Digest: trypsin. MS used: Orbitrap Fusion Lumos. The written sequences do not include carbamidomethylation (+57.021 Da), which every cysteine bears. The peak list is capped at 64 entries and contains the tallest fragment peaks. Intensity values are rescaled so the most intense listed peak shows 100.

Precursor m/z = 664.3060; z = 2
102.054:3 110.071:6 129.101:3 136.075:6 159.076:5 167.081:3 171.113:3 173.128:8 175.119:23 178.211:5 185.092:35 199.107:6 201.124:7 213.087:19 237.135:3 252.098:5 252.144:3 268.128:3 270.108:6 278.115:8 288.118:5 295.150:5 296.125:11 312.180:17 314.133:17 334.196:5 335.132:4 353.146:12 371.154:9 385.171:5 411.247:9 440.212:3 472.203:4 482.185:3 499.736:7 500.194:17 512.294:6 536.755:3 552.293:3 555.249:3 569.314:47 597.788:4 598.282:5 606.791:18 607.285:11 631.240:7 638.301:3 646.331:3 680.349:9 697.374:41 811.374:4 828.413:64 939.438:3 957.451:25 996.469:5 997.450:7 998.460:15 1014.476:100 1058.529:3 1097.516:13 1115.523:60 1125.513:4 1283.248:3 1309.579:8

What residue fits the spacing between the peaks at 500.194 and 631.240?
The gap comes to 131.046. The residue that fits is methionine (M), residue mass 131.040.

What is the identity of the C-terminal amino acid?
The residue is arginine (R).

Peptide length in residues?
12 residues long.

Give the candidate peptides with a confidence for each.
DPTGEMQGTVHR (prob. 0.99)

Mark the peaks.
y1 at 175.119, y2 at 312.180, y3 at 411.247, y4 at 512.294, y5 at 569.314, y6 at 697.374, y7 at 828.413, y8 at 957.451, y9 at 1014.476, y10 at 1115.523, y11 2+ at 606.791, b2 at 213.087, b3 at 314.133, b4 at 371.154, b5 at 500.194, b6 at 631.240, y2-NH3 at 295.150, y5-NH3 at 552.293, y6-NH3 at 680.349, y7-NH3 at 811.374, y8-H2O at 939.438, y9-H2O at 996.469, y9-NH3 at 997.450, y10-H2O at 1097.516, y11-H2O 2+ at 597.788, y11-NH3 2+ at 598.282, b3-H2O at 296.125, b4-H2O at 353.146, b5-H2O at 482.185, a2 at 185.092, a5 at 472.203, int(TG) at 159.076, int(PT-CO) at 171.113, int(TV-CO) at 173.128, int(PT) at 199.107, int(TV) at 201.124, int(VH) at 237.135, int(TGE-H2O) at 270.108, int(TGE) at 288.118, int(PTGE) at 385.171, Imm-E at 102.054, Imm-H at 110.071